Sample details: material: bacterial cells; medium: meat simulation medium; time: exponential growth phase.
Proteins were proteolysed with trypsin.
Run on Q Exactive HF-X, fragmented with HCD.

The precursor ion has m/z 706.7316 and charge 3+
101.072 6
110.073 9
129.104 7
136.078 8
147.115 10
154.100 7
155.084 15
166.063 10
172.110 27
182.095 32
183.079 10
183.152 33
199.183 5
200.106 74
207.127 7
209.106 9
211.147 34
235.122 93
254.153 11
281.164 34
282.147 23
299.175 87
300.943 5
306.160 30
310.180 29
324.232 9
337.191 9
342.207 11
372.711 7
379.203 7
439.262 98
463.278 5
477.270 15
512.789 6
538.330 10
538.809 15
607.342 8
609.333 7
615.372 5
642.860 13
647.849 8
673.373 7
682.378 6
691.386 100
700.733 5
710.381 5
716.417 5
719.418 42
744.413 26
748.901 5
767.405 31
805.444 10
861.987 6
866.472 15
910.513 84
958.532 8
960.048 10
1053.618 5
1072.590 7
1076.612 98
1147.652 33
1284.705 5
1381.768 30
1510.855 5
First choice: QAVPLLDPHAPLVGTGIEYK
Certainty: very strong, 99%
Formula: C98H156N24O28
Calculated mass: 2117.1521 Da
Mass error: +9.8 ppm
Bonds covered: 15 of 19
Measured neutral mass: 2117.173 Da
Order taken from the database: Q1-A2, P11-L12, G16-E18
Labelled peaks: y1 = 147.12, y2 = 310.18, y5 = 609.33, y6 = 710.38, y7 = 767.41, y8 = 866.47, y10 = 1076.61, y10++ = 538.81, y11 = 1147.65, y12 = 1284.71, y12++ = 642.86, y13 = 1381.77, y13++ = 691.39, y14++ = 748.90, y15++ = 805.44, y16++ = 861.99, y17++ = 910.51, y17+++ = 607.34, y18++ = 960.05, b2 = 200.11, b3 = 299.18, y1-H2O = 129.10, y13-H2O++ = 682.38, b2-H2O = 182.10, b2-NH3 = 183.08, b3-H2O = 281.16, b3-NH3 = 282.15, b4-NH3 = 379.20, b7-H2O = 719.42, b9-H2O++ = 477.27, b10-H2O++ = 512.79, a1 = 101.07, a2 = 172.11, p-H2O+++ = 700.73, PL-CO internal = 183.15, PH-CO internal = 207.13, HA internal = 209.11, PL internal = 211.15, PH internal = 235.12, PHA internal = 306.16, PLL internal = 324.23, LLD internal = 342.21, PLLD internal = 439.26, PHAPLV internal = 615.37, PLLDPH internal = 673.37, Imm-H = 110.07, Imm-Y = 136.08